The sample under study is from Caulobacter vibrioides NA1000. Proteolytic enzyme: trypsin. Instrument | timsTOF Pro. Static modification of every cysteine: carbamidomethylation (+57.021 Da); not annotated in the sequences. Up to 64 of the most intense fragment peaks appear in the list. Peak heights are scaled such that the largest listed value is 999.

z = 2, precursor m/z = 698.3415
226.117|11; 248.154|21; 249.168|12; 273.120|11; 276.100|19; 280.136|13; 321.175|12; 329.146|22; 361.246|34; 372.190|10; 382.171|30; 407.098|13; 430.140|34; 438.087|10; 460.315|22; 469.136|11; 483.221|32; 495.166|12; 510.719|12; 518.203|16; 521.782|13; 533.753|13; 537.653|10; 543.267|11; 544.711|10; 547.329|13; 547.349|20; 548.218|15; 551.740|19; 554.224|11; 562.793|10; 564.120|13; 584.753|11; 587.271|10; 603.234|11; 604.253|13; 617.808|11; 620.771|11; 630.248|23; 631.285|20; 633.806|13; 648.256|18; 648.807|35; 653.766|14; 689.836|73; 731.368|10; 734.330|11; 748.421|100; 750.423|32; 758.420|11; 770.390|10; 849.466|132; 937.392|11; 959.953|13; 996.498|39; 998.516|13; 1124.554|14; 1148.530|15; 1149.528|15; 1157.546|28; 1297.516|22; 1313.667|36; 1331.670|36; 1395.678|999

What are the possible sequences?
1) VGDGAM[+15.9949]TGSGSVITK, probability 0.99

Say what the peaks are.
* 361.25 = y3
* 460.32 = y4
* 547.35 = y5
* 748.42 = y8
* 849.47 = y9
* 996.50 = y10
* 1124.55 = y12
* 562.79 = y12++
* 648.81 = y14++
* 329.15 = b4
* 648.26 = b7
* 1148.53 = b13
* 382.17 = b5-H2O
* 483.22 = b6-CH4SO
* 630.25 = b7-H2O
* 689.84 = p-NH3++
* 1395.68 = p
* 276.10 = int. GAM[+15.9949]
* 1149.53 = b13 isotope

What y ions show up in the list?
y3, y4, y5, y8, y9, y10, y12 and y14.

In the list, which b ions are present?
b4, b7 and b13.